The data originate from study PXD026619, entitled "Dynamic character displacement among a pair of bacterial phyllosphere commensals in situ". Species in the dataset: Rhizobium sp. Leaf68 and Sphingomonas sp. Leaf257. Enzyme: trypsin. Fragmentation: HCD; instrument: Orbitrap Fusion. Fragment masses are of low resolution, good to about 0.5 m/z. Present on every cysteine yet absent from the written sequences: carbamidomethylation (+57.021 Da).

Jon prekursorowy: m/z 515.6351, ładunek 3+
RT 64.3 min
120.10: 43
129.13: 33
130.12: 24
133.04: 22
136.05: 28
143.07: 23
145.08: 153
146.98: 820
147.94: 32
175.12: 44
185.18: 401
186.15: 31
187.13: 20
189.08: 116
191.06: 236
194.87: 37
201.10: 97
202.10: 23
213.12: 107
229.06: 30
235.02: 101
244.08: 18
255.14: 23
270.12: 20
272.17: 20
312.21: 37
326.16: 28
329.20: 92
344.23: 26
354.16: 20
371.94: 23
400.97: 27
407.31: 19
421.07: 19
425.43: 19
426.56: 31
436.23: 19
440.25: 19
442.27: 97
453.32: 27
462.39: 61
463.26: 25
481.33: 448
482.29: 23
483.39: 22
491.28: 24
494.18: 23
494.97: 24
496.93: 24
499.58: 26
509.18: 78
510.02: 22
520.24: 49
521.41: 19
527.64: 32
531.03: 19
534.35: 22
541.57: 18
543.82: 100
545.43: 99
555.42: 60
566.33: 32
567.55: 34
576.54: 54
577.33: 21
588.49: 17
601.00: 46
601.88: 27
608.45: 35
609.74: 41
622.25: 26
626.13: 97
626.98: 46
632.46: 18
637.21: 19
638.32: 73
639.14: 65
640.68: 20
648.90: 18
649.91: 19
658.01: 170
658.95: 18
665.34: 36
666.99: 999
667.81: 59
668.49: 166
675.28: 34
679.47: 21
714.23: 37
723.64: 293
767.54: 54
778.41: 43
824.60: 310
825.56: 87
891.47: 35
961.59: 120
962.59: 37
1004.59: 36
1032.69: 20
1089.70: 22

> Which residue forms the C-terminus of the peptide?
Arginine (R)

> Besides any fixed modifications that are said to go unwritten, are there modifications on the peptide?
No reportable modification.

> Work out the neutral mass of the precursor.
1543.883 Da [(m/z − 1.00728) × 3].

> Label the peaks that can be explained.
ion	m/z
y1	175.12
a2	185.18
b2	213.12
y2-NH3	255.14
y3-NH3	312.21
y3	329.20
y4	442.27
y9²⁺	481.33
y11²⁺	545.43
y5	555.42
b7-H2O	566.33
y13²⁺	638.32
y14-H2O²⁺	658.01
y14²⁺	666.99
y6	668.49
y15²⁺	723.64
y7	767.54
b9	778.41
y8	824.60
y8 isotope	825.56
y9	961.59
y9 isotope	962.59
y11	1089.70

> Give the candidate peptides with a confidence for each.
1. VLGGEGAHGVLILGPR (high)

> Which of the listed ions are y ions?
y1, y3, y4, y5, y6, y7, y8, y9, y11, y13, y14 and y15.

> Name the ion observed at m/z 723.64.
That peak, m/z 723.64, is y15²⁺: the last 15 residues (LGGEGAHGVLILGPR), charge 2+.